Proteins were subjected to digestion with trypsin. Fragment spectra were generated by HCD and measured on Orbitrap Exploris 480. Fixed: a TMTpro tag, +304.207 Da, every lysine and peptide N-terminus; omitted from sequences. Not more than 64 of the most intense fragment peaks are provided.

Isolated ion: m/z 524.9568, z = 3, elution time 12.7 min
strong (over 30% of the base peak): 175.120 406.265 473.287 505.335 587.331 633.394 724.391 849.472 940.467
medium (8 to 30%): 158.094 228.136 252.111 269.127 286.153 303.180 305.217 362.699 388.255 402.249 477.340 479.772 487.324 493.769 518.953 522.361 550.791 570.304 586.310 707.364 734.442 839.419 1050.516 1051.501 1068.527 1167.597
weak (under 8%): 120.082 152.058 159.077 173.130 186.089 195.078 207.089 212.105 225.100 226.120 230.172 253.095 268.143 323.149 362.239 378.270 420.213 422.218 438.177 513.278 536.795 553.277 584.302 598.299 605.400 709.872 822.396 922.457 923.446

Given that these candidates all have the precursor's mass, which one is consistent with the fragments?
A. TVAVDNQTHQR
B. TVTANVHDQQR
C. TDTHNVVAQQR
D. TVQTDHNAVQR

D, i.e. TVQTDHNAVQR. b and y ions matched to peaks: 7 for A, 7 for B, 5 for C and 21 for D.

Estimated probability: 99%
Marked peaks: [(175.12, "y1"), (303.18, "y2"), (402.25, "y3"), (473.29, "y4"), (587.33, "y5"), (724.39, "y6"), (362.70, "y6 2+"), (839.42, "y7"), (420.21, "y7 2+"), (940.47, "y8"), (1068.53, "y9"), (1167.60, "y10"), (584.30, "y10 2+"), (406.27, "b1"), (505.34, "b2"), (633.39, "b3"), (734.44, "b4"), (849.47, "b5"), (493.77, "b6 2+"), (550.79, "b7 2+"), (586.31, "b8 2+"), (158.09, "y1-NH3"), (286.15, "y2-NH3"), (570.30, "y5-NH3"), (707.36, "y6-NH3"), (822.40, "y7-NH3"), (922.46, "y8-H2O"), (923.45, "y8-NH3"), (1050.52, "y9-H2O"), (1051.50, "y9-NH3"), (487.32, "b2-H2O"), (378.27, "a1"), (477.34, "a2"), (605.40, "a3"), (518.95, "p-H2O 3+"), (186.09, "int(NA)"), (225.10, "int(DH-CO)"), (228.14, "int(VQ)"), (252.11, "int(HN)"), (253.10, "int(DH)"), (323.15, "int(HNA)"), (422.22, "int(HNAV)"), (438.18, "int(DHNA)"), (305.22, "whole tag")]